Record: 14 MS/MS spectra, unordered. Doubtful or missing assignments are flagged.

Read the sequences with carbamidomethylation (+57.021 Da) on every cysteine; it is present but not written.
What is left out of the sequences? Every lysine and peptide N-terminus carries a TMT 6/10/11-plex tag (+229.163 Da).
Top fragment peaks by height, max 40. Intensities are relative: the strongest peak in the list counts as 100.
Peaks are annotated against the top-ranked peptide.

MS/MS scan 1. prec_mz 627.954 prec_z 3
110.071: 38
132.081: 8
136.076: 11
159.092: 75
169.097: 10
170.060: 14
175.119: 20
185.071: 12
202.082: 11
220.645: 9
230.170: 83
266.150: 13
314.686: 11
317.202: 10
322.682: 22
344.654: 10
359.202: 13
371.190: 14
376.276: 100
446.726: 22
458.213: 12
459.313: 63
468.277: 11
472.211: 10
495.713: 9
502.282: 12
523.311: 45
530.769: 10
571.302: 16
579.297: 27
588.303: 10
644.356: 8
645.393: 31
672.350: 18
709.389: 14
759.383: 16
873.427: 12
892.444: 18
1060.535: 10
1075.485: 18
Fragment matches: y1 376.276, cleaved tag 230.170, immonium W 159.092, y2-CH4SO 459.313, y2 523.311, y3-CH4SO 645.393, b5-H3PO4 672.350, b9-H3PO4 1075.485, b4-H3PO4 571.302, b6-H3PO4 759.383, y3 709.389, b7-H3PO4 873.427, b3 502.282, b1 317.202
Possible identities:
  SQGS(ph)TSNSDWM(ox)K (fair)
  SQGSTS(ph)NSDWM(ox)K (speculative)
  SQGST(ph)SNSDWM(ox)K (speculative)
Same sequence; the site is what is uncertain.

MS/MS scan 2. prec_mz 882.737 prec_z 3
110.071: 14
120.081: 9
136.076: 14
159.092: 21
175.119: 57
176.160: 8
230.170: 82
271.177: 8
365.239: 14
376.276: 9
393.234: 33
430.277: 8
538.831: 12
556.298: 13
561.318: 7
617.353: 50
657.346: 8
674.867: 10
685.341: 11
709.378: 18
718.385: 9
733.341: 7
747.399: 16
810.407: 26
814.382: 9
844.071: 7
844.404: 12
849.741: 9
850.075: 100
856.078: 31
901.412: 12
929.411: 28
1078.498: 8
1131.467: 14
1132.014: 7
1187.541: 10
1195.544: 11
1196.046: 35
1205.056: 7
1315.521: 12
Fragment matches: precursor-H3PO4³⁺ 850.075, cleaved tag 230.170, y1 175.119, y8²⁺ 617.353, b1 393.234, b5 929.411, y12-H3PO4²⁺ 810.407, immonium W 159.092, y10-H3PO4²⁺ 709.378, y6 747.399, a1 365.239, immonium Y 136.076, b7 1131.467, b2 556.298, b11-H3PO4²⁺ 901.412, b9-H3PO4 1315.521, b3 685.341, y9²⁺ 674.867, b4 814.382, y2-NH3 271.177, y4 430.277, a3 657.346, y16-H3PO4²⁺ 1078.498, y5 561.318
Possible identities:
  YYEEDSDS(ph)DKEWMAALR (good)
  YYEEDS(ph)DSDKEWMAALR (speculative)
Same sequence; the site is what is uncertain.
Cleavages seen: 12 of 16

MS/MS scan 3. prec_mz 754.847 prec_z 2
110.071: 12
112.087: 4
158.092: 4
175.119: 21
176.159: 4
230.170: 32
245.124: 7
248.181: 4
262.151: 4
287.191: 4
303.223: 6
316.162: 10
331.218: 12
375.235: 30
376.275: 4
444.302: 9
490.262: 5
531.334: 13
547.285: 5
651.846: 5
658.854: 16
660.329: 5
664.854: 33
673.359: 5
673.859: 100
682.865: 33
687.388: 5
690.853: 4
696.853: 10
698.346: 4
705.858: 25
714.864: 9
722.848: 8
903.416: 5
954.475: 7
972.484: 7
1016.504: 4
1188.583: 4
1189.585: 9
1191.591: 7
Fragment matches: cleaved tag 230.170, y3 375.235, precursor-H3PO4²⁺ 705.858, y1 175.119, b3 531.334, b1 331.218, b2 444.302, precursor-CH4SO²⁺ 722.848, y2-NH3 245.124, a1 303.223, b5-H3PO4 687.388, y6-CH4SO 660.329, y4 490.262, y1-NH3 158.092, y2 262.151, immonium R-NH3 112.087
Possible identities:
  TLSSS(ph)SM(ox)DLSR (tentative)
  TLSS(ph)SSM(ox)DLSR (speculative)
  TLSSSS(ph)M(ox)DLSR (speculative)
Same sequence; the site is what is uncertain.

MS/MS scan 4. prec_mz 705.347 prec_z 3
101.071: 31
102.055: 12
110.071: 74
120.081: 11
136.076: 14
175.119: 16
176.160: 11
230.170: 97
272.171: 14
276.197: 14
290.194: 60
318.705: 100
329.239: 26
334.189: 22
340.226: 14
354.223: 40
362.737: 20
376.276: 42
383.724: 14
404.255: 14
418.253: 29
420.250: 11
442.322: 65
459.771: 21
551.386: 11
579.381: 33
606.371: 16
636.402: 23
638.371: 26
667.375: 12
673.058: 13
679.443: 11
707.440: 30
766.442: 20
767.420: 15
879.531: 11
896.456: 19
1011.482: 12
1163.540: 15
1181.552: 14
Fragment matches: b4²⁺ 318.705, cleaved tag 230.170, immonium H 110.071, b2 442.322, b3²⁺ 290.194, b5²⁺ 354.223, b3 579.381, immonium Q 101.071, b5 707.440, b6²⁺ 418.253, b1 329.239, y3 638.371, b4 636.402, b7-H3PO4²⁺ 459.771, y5 896.456, y4 767.420, y8-H3PO4 1181.552, y6 1011.482, immonium E 102.055, a3 551.386, immonium F 120.081, a5 679.443
Possible identities:
  VLHGAQT(ph)SDEEKDF (fair)
  VLHGAQTS(ph)DEEKDF (speculative)
Same sequence; the site is what is uncertain.

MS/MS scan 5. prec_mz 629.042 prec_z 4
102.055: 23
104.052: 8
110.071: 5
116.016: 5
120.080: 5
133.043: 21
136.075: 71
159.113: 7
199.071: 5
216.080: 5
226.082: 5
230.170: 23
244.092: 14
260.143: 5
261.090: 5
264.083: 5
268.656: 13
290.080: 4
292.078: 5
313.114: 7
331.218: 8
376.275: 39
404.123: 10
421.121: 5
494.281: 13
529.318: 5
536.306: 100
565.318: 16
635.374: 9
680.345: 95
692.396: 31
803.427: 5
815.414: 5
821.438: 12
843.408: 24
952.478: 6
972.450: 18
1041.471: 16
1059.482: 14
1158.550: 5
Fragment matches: y2 536.306, b4 680.345, immonium Y 136.075, y1 376.275, y4 692.396, b5 843.408, cleaved tag 230.170, immonium E 102.055, immonium C(cam) 133.043, b6 972.450, b3 565.318, b7-H2O 1041.471, NE internal 244.092, b7 1059.482, y2²⁺ 268.656, b2 494.281, y5 821.438, NEC internal 404.123, y3 635.374, immonium M 104.052, b1 331.218, y6 952.478, NE-H2O internal 226.082, y2-NH3²⁺ 260.143, CM internal 292.078, ME internal 261.090, CM-CO internal 264.083, ECM internal 421.121, y5-H2O 803.427, b8 1158.550, a5 815.414, EC internal 290.080
Possible identities:
  TYADYESVNECMEGVCK (firm)
Cleavages seen: 14 of 16

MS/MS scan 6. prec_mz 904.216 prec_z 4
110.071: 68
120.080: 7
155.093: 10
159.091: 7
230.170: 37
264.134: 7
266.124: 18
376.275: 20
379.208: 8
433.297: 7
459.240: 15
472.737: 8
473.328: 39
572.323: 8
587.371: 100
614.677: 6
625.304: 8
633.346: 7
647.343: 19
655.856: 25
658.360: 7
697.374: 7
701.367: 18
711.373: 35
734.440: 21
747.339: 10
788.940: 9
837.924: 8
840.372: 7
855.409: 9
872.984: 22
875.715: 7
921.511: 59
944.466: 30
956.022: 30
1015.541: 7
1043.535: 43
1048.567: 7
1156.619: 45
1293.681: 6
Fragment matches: immonium H 110.071, y13²⁺ 921.511, b8 1156.619, b7 1043.535, y2 473.328, cleaved tag 230.170, b10²⁺ 711.373, y14-H3PO4²⁺ 956.022, b6 944.466, y12²⁺ 872.984, y1 376.275, b9²⁺ 647.343, b4 701.367, HQ internal 266.124, b2 459.240, y10²⁺ 788.940, b3 572.323, b13-H3PO4²⁺ 837.924, LHQ internal 379.208, a7 1015.541, immonium W 159.091, b9 1293.681, y13³⁺ 614.677
Possible identities:
  NDIEWGVLHQPSS(ph)PPAGSEEGTWKPK (good)
Cleavages seen: 13 of 25

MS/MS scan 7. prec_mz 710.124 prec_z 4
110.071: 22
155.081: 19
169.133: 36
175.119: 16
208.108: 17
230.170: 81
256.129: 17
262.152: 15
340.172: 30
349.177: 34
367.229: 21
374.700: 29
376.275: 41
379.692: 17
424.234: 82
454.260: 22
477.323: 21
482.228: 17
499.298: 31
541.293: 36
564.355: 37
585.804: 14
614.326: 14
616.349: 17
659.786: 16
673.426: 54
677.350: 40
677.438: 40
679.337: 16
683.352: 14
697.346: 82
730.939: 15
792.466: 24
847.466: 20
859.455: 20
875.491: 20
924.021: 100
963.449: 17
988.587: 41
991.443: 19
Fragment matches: y13²⁺ 924.021, b5-H3PO4 697.346, cleaved tag 230.170, y8²⁺ 673.426, y1 376.275, y7 988.587, y4 677.438, y3 564.355, b3 541.293, b5-H3PO4²⁺ 349.177, y5 792.466, immonium H 110.071, b2 454.260, b1 367.229, y2 477.323, PGTMDK internal 859.455, y12²⁺ 875.491, PG internal 155.081, b7 991.443, a7 963.449, y13³⁺ 616.349, PGT internal 256.129, y9²⁺ 730.939
Possible identities:
  HSSSS(ph)PVPGTMDKPVDLSTK (fair)
  HSSS(ph)SPVPGTMDKPVDLSTK (speculative)
Same sequence; the site is what is uncertain.

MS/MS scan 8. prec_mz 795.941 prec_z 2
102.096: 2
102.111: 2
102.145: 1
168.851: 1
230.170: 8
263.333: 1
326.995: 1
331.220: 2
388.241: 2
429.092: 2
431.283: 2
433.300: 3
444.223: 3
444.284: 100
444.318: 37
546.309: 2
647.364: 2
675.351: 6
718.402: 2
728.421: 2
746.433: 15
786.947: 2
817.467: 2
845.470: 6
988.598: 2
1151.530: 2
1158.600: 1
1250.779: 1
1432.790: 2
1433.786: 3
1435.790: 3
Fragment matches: y5 746.433, cleaved tag 230.170, b7 845.470, b5 675.351, y2 433.300, a5 647.364, precursor-H2O²⁺ 786.947, b2 388.241, b4 546.309, b1 331.220, y5-H2O 728.421, a3 431.283, a7 817.467, b10 1158.600
Possible identities:
  TGASEAVPSEGK (firm)
Cleavages seen: 6 of 11

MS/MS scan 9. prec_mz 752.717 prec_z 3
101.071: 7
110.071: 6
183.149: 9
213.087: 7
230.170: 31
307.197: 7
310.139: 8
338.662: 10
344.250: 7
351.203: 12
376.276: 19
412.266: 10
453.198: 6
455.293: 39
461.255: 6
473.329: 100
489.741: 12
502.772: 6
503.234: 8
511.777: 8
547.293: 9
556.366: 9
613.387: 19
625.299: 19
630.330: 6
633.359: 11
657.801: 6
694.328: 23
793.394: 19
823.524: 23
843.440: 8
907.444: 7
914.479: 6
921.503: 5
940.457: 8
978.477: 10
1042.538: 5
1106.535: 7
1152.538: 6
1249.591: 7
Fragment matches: y2 473.329, cleaved tag 230.170, b4 694.328, y6-H3PO4 823.524, y4-H3PO4 613.387, y1 376.276, b5 793.394, b7 978.477, y6-H3PO4²⁺ 412.266, b3 547.293, y3-H3PO4 556.366, b6-CH4SO 843.440, y7²⁺ 511.777, b6 907.444, immonium Q 101.071, y4-H3PO4²⁺ 307.197, b8 1106.535, y6²⁺ 461.255, b7-CH4SO 914.479, y7-H2O²⁺ 502.772, b4-CH4SO 630.330, y6 921.503, b8-CH4SO 1042.538
Possible identities:
  SETM(ox)VNAQQTPLGT(ph)PK (firm)
Cleavages seen: 10 of 15

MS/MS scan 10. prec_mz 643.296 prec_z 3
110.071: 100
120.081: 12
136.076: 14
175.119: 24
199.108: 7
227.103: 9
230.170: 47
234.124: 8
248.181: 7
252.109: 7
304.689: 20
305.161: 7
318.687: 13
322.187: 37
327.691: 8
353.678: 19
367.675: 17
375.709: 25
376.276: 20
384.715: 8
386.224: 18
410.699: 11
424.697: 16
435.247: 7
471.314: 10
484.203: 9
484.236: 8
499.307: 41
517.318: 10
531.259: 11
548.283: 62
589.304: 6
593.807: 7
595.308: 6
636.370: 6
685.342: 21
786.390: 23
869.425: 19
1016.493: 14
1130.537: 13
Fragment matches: immonium H 110.071, y4 548.283, cleaved tag 230.170, b3-H3PO4 499.307, y2 322.187, b5-H3PO4²⁺ 375.709, y1 175.119, y6 786.390, y5 685.342, y7-CH4SO 869.425, b2-H3PO4 386.224, b4²⁺ 367.675, b5²⁺ 424.697, y8-CH4SO 1016.493, y9-CH4SO 1130.537, b4-H3PO4²⁺ 318.687, immonium F 120.081, y4-NH3 531.259, PE internal 227.103, b2 484.203, PE-CO internal 199.108, HN internal 252.109, y2-NH3 305.161, b4-H3PO4 636.370
Possible identities:
  S(ph)SIHNFM(ox)THPEFR (tentative)
  SS(ph)IHNFM(ox)THPEFR (tentative)
Same sequence; the site is what is uncertain.

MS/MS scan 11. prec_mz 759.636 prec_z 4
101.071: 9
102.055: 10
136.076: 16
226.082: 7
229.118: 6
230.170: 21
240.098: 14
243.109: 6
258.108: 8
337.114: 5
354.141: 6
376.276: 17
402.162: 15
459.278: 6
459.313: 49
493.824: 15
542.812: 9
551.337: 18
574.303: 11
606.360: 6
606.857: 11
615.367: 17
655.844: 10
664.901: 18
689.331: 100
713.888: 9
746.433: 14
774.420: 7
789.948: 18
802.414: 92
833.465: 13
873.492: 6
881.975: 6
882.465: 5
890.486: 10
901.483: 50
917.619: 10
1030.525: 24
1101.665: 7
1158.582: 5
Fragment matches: b4 689.331, b5 802.414, b6 901.483, y4²⁺ 459.313, b7 1030.525, cleaved tag 230.170, y6-H3PO4²⁺ 551.337, y10-H3PO4²⁺ 789.948, y8-H3PO4²⁺ 664.901, y7-H3PO4²⁺ 615.367, y1 376.276, immonium Y 136.076, y5-H3PO4²⁺ 493.824, EQ-H2O internal 240.098, y9-H3PO4²⁺ 746.433, y11-H3PO4²⁺ 833.465, b3 574.303, y7-NH3²⁺ 655.844, y4 917.619, immonium E 102.055, y12-H3PO4²⁺ 890.486, immonium Q 101.071, y5²⁺ 542.812, y8²⁺ 713.888, EQ internal 258.108, a5 774.420, y6-H3PO4 1101.665, DL internal 229.118, a6 873.492, b2 459.278, QN internal 243.109, b8 1158.582
Possible identities:
  TQDDLVEQNSSYVQDS(ph)PSKK (firm)
Cleavages seen: 11 of 19

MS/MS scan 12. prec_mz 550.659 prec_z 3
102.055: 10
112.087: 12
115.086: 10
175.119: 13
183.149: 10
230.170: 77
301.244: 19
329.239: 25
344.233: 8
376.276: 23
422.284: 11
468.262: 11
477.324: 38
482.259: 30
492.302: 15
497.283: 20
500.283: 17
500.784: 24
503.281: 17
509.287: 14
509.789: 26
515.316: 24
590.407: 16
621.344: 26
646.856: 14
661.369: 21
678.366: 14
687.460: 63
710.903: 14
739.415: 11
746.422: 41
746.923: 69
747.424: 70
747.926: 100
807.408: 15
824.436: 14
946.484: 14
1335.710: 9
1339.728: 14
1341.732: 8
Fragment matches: cleaved tag 230.170, y4 687.460, y2 477.324, b6²⁺ 482.259, b3 621.344, b1 329.239, y7²⁺ 515.316, y1 376.276, y9²⁺ 661.369, a1 301.244, y3 590.407, b5 807.408, b2 492.302, b6-NH3 946.484, b4 678.366, immonium R-NH3 112.087, y5²⁺ 422.284, immonium E 102.055, y4²⁺ 344.233
Possible identities:
  VYEGERPLTK (firm)
Cleavages seen: 9 of 9

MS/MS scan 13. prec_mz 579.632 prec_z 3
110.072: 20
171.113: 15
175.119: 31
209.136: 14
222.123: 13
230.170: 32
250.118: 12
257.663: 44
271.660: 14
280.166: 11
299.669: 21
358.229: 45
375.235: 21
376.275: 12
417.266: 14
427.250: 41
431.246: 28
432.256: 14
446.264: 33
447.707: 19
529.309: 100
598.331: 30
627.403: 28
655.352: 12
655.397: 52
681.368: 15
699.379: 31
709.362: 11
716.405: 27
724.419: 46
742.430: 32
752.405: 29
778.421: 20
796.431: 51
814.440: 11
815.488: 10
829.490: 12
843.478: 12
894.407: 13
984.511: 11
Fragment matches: y5 529.309, b4 655.397, y8-H3PO4 796.431, b5-H2O 724.419, b1 358.229, b2-H2O 427.250, b5 742.430, cleaved tag 230.170, y1 175.119, y7-H3PO4 699.379, y6-H3PO4 598.331, a4 627.403, y3 375.235, y6-H3PO4²⁺ 299.669, y8²⁺ 447.707, y4 432.256, a2 417.266, y8 894.407, b6 843.478, y10-H3PO4 984.511, a6 815.488
Possible identities:
  QSPISTPTS(ph)PGSLR (firm)
Cleavages seen: 8 of 13

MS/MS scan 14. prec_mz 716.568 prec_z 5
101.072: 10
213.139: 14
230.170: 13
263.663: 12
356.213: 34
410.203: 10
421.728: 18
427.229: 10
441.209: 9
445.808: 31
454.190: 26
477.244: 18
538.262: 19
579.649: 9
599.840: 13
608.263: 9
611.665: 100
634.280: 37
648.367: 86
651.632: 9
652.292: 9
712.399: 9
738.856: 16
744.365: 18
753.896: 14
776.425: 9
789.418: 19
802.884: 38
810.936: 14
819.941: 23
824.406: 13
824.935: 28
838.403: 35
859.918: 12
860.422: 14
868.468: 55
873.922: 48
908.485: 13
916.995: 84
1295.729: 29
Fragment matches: y14³⁺ 611.665, y9²⁺ 648.367, y14²⁺ 916.995, y13²⁺ 868.468, b16²⁺ 873.922, b14²⁺ 802.884, b4-H2O 634.280, b15²⁺ 838.403, b2-H3PO4 356.213, y9 1295.729, b16-H3PO4²⁺ 824.935, b2 454.190, y12²⁺ 819.941, b15-H3PO4²⁺ 789.418, PPSQQ internal 538.262, y6 744.365, b13²⁺ 738.856, b14-H3PO4²⁺ 753.896, y12-H2O²⁺ 810.936, y14-NH3²⁺ 908.485, y8²⁺ 599.840, cleaved tag 230.170, immonium Q 101.072, PPSQ internal 410.203, PSQQ internal 441.209, y10²⁺ 712.399, y11²⁺ 776.425, b4 652.292
Possible identities:
  GS(ph)PTPSGTRPTAGQAAPPSQQPPKPQEQSR (good)
Cleavages seen: 13 of 29

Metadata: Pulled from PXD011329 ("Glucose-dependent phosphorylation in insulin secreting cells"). Source organism: Rattus norvegicus. Proteins were digested with trypsin. Mass spectrometer: LTQ Orbitrap Elite.